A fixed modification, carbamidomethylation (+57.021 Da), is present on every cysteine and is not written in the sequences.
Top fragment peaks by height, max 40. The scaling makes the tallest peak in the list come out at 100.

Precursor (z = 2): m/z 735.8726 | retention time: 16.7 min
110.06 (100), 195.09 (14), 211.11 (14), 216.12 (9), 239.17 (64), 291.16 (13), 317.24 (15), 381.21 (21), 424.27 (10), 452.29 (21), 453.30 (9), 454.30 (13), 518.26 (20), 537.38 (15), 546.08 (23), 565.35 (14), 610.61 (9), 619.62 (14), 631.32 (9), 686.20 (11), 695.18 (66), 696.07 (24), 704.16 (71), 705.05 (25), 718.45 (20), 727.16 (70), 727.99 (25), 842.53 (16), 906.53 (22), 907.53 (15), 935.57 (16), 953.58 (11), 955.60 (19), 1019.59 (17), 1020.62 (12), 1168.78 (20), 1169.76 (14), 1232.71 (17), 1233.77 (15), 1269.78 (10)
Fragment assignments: 381.21: y3 +M(+15.99)SK; 518.26: y4 +H; 631.32: y5 +L; 718.45: y6 +S; 906.53: y8 +ST; 1019.59: y9 +L; 1232.71: y11 +NV; 239.17: b2 +HT; 452.29: b4 +NV; 565.35: b5 +L; 953.58: b9; 546.08: b10(2+) +H; 216.12: y2-H2O; 935.57: b9-H2O; 211.11: a2; 424.27: a4; 537.38: a5; 727.16: precursor-H2O(2+); 907.53: y8 M+1; 1020.62: y9 M+1; 1233.77: y11 M+1
Sequence: HTNVLSTSLHM(+15.99)SK
Match confidence: 99%
Formula: C61H103N19O21S
Calculated monoisotopic mass: 1469.7297 Da
Mass error: +0.7 ppm
Intensity explained: 47%
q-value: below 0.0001
Precursor neutral mass: 1469.731 Da

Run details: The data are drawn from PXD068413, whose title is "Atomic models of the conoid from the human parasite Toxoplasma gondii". Species sampled: Toxoplasma gondii. The protease used was trypsin. Measurements were performed with Orbitrap Eclipse as the instrument. Low-resolution MS/MS; allow 0.5 m/z on fragment masses.